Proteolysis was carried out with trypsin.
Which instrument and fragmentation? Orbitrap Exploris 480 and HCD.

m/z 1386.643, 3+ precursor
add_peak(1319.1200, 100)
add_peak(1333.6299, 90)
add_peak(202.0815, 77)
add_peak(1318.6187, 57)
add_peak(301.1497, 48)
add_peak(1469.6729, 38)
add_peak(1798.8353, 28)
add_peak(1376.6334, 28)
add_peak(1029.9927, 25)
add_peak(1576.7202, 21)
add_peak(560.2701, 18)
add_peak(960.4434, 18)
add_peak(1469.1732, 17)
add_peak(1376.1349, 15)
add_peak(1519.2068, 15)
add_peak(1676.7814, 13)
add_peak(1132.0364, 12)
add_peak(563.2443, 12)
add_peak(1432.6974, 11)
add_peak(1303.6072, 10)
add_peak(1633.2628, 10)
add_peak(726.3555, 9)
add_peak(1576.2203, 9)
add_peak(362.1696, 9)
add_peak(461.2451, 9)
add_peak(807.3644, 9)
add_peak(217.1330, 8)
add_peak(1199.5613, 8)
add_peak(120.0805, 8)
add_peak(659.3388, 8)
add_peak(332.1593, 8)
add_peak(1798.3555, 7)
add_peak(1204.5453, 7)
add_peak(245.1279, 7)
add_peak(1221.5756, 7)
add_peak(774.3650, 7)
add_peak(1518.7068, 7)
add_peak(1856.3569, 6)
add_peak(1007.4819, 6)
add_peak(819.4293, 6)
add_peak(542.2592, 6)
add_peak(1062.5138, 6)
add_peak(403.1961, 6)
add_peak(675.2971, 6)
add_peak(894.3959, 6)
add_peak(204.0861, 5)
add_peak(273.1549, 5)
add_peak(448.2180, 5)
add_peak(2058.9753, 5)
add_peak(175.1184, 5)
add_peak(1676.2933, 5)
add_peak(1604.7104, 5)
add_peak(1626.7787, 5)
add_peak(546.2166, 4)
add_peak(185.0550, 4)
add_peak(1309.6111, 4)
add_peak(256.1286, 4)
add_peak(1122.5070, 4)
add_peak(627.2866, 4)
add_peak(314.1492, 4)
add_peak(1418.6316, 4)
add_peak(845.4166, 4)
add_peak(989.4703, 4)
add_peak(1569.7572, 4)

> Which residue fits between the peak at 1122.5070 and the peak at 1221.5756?
The observed gap, 99.0686, agrees with the residue mass of valine (V), 99.0684.

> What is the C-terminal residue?
Arginine (R)

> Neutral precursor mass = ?
It is 4156.907 Da, since (m/z − 1.00728) × 3 gives that value.

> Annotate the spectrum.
[(175.1184, "y1 +R"), (461.2451, "y4 +ANT"), (819.4293, "y8"), (1062.5138, "y11 +GGE"), (1333.6299, "y14 +PSS"), (1432.6974, "y15 +V"), (1569.7572, "y16 +H"), (1626.7787, "y17 +G"), (2058.9753, "y21"), (1029.9927, "y21++"), (1132.0364, "y23++ +GF"), (1318.6187, "y26++ +PFE"), (1376.1349, "y27++ +D"), (1469.1732, "y28++ +W"), (1518.7068, "y29++ +V"), (1576.2203, "y30++ +D"), (202.0815, "b2 +SN"), (301.1497, "b3 +V"), (448.2180, "b4 +F"), (563.2443, "b5 +D"), (807.3644, "b7 +PF"), (894.3959, "b8 +S"), (1007.4819, "b9 +L"), (1122.5070, "b10 +D"), (1221.5756, "b11 +V"), (1309.6111, "y26-H2O++"), (185.0550, "b2-NH3"), (546.2166, "b5-NH3"), (989.4703, "b9-H2O"), (1204.5453, "b11-NH3"), (273.1549, "a3"), (217.1330, "internal PF-CO"), (245.1279, "internal PF"), (314.1492, "internal PFS-H2O"), (332.1593, "internal PFS"), (362.1696, "internal VFD"), (560.2701, "internal PFSLD"), (627.2866, "internal PFSTGH"), (659.3388, "internal PFSLDV"), (120.0805, "imm. F"), (1319.1200, "y26++ isotope"), (1376.6334, "y27++ isotope"), (1469.6729, "y28++ isotope"), (1519.2068, "y29++ isotope"), (1576.7202, "y30++ isotope")]

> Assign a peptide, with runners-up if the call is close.
- SNVFDPFSLDVWDPFEGFPFSTGHVPSSGGESSAIANTR [firm, 99%]

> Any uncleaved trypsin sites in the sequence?
None.

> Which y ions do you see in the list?
y1, y4, y8, y11, y14, y15, y16, y17, y21, y23, y26, y27, y28, y29 and y30.

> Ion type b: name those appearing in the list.
b2, b3, b4, b5, b7, b8, b9, b10 and b11.